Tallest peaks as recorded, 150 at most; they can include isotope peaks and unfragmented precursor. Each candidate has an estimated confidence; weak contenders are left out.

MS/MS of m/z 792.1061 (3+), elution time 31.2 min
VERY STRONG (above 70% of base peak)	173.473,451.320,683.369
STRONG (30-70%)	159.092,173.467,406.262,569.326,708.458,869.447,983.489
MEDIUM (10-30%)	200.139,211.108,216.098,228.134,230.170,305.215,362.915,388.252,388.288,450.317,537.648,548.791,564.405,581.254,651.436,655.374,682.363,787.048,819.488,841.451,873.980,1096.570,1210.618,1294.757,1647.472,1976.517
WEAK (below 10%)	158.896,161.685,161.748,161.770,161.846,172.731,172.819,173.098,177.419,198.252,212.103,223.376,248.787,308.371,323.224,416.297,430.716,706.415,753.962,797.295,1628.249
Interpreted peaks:
159.092 Imm-W
200.139 int(NL-CO)
216.098 int(NT)
228.134 int(NL)
305.215 intact tag
406.262 b1
451.320 y1
564.405 y2
569.326 b2
651.436 y3
655.374 a3
683.369 b3
708.458 y4
819.488 y5-NH3
841.451 a4
869.447 b4
983.489 b5
1096.570 b6
1210.618 b7
Assignment: [iTRAQ8plex]-TYNWNLNLNTQGSIK[iTRAQ8plex]
Match probability: 99%
Modifications: an iTRAQ 8-plex tag on the N-terminus and an iTRAQ 8-plex tag on K15
Molecular formula: C92[13C]14H168N28[15N]2O31
Calculated mass: 2373.2902 Da
Intensity explained: 55%
Protein: Tricalbin-3 (TCB3, Q03640)
Taxon: Saccharomyces cerevisiae
Order not shown by the fragments: L8-Q11

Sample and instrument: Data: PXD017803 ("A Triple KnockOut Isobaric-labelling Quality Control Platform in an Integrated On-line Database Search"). The specimen is from Saccharomyces cerevisiae. Digested with trypsin. Fragmentation method: HCD.